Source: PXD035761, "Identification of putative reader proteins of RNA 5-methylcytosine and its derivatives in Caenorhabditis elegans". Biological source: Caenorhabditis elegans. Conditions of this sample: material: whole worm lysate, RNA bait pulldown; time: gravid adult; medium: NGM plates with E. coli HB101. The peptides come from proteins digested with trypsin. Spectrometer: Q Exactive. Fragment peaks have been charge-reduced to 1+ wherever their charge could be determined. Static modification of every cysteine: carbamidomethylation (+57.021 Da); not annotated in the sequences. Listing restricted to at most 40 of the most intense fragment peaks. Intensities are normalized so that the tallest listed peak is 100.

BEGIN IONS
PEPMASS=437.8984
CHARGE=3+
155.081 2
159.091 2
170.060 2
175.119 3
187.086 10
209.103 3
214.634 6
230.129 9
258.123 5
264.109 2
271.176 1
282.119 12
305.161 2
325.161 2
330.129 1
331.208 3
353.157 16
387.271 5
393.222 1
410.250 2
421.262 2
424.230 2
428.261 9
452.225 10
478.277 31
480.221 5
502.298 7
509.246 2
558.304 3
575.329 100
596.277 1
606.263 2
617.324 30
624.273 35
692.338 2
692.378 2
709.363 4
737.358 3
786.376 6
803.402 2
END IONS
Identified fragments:
internal PG	155.081
internal HA	209.103
b3-H2O	264.109
b3	282.119
y2-NH3	305.161
a4	325.161
b4	353.157
y7-H2O 2+	393.222
internal PGVR	410.250
a5	424.230
b5	452.225
y4	478.277
b6	509.246
y5-NH3	558.304
y5	575.329
a7	596.277
b7-H2O	606.263
b7	624.273
a8	709.363
b8	737.358
Peptide call: SGHAVGDIPGVRF (0.99)
Mods: none
Theoretical neutral mass: 1310.6731 Da
Backbone bonds with an ion: 7 of 12
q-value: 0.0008
Protein: Small ribosomal subunit protein uS12 (rps-23, Q19877)
Species: Caenorhabditis elegans
Specificity: one end was not made by the enzyme
Residues the ladder does not order: S1-H3, G10-F13